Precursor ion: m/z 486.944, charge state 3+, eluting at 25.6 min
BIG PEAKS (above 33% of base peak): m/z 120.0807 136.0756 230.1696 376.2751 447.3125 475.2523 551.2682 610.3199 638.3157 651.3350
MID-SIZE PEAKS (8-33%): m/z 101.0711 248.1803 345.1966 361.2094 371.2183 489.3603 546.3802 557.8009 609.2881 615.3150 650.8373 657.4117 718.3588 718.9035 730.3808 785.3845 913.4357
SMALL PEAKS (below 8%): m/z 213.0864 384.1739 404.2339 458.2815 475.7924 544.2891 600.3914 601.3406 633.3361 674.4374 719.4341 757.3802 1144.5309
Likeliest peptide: (+229.16)-MNYFQVAK(+229.16)
Match confidence: high
Alternative assignments: n/a
Modifications: a TMT 6/10/11-plex tag on the N-terminus and a TMT 6/10/11-plex tag on K8; Explained intensity: 65%; Protein: Ubiquitin carboxyl-terminal hydrolase 7 (USP7, Q6U7I1); Organism: Gallus gallus; Stretches of unproven order: none
Marked peaks: 101.0711: imm. Q | 120.0807: imm. F | 136.0756: imm. Y | 230.1696: intact tag | 361.2094: b1 | 376.2751: y1 | 447.3125: y2 | 475.2523: b2 | 546.3802: y3 | 610.3199: a3 | 638.3157: b3 | 657.4117: y4-NH3 | 674.4374: y4 | 785.3845: b4 | 913.4357: b5

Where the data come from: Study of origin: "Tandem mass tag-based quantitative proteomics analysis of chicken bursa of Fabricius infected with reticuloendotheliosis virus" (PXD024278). Sample species: Gallus gallus. Sample details: strain: specific-pathogen-free chicken; material: bursa of Fabricius; fraction: 5. The peptides result from digestion with trypsin. Setup: Q Exactive Plus, HCD.